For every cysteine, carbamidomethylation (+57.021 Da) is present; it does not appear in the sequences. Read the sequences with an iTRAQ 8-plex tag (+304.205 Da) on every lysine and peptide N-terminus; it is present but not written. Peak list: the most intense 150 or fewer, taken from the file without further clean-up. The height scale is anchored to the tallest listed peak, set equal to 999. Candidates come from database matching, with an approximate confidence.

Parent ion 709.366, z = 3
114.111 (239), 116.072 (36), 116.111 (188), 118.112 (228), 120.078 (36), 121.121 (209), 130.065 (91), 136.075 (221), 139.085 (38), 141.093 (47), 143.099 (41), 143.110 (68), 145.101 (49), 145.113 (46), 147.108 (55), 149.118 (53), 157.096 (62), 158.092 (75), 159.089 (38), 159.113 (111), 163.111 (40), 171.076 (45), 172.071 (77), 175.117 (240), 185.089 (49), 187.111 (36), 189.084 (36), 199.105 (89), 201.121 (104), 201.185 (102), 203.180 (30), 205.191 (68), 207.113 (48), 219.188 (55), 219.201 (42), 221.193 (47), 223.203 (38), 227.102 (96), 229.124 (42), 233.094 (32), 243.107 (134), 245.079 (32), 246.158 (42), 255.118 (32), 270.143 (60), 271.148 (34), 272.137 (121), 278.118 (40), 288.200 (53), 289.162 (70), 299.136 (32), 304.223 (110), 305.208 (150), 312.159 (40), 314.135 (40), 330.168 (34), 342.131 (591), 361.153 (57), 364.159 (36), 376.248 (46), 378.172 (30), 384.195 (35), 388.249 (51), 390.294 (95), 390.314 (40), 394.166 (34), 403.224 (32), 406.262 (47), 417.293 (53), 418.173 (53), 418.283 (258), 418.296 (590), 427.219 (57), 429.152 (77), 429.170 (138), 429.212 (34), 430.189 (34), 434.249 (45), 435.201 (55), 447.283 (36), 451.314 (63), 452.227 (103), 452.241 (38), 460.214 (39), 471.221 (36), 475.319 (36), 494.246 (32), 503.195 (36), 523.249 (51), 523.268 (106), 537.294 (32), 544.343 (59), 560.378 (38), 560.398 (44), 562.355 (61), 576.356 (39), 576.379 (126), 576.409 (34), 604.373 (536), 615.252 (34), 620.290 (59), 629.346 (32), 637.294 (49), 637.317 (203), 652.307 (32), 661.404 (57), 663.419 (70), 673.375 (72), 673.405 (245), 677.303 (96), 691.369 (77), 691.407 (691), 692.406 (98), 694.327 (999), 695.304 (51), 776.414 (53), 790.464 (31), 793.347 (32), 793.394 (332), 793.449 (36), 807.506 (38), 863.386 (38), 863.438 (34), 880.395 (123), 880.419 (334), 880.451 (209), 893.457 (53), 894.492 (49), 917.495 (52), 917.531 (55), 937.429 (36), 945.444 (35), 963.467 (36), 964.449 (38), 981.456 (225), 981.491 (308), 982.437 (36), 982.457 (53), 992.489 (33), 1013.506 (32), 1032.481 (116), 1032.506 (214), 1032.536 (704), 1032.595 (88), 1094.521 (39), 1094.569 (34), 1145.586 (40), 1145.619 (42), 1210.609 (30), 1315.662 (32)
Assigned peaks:
m/z 175.117: y(1) +R
m/z 289.162: y(2) +N
m/z 452.227: y(3) +Y
m/z 523.268: y(4) +A
m/z 637.294: y(5) +N
m/z 694.327: y(6) +G
m/z 793.394: y(7) +V
m/z 880.419: y(8) +S
m/z 981.491: y(9) +T
m/z 1094.569: y(10) +I
m/z 418.296: b(1) +L
m/z 604.373: b(2) +W
m/z 691.407: b(3) +S
m/z 917.495: b(5) +PE
m/z 1032.536: b(6) +D
m/z 1145.619: b(7) +I
m/z 158.092: y(1)-NH3
m/z 271.148: y(2)-H2O
m/z 272.137: y(2)-NH3
m/z 435.201: y(3)-NH3
m/z 620.290: y(5)-NH3
m/z 677.303: y(6)-NH3
m/z 863.386: y(8)-NH3
m/z 963.467: y(9)-H2O
m/z 964.449: y(9)-NH3
m/z 673.405: b(3)-H2O
m/z 1315.662: b(9)-H2O
m/z 390.294: a(1)
m/z 576.379: a(2)
m/z 663.419: a(3)
m/z 157.096: int(VG)
m/z 172.071: int(GN)
m/z 227.102: int(PE)
m/z 243.107: int(GNA)
m/z 314.135: int(SPE)
m/z 330.168: int(DIT)
m/z 342.131: int(PED)
m/z 136.075: immonium Y
m/z 159.089: immonium W
m/z 114.111: tag reporter
m/z 116.111: tag reporter
m/z 118.112: tag reporter
m/z 121.121: tag reporter
m/z 692.406: b(3) isotope
Top candidate: LWSPEDITSVGNAYNR
ID confidence: 0.99
Chemical formula: C87[13C]7H144N25[15N]O30
Intensity explained: 58%
Protein: Beta-hexosaminidase subunit beta (HEXB, P49614)
Protein positions: 487-502
Precursor neutral mass: 2125.076 Da
Order taken from the database: P4-E5

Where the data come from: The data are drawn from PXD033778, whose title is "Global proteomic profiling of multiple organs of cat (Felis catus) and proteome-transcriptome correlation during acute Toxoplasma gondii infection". Species of origin: Felis catus. Experimental condition: time: 7 days post-infection. Protein digestion was performed with trypsin. Instrument = TripleTOF 5600.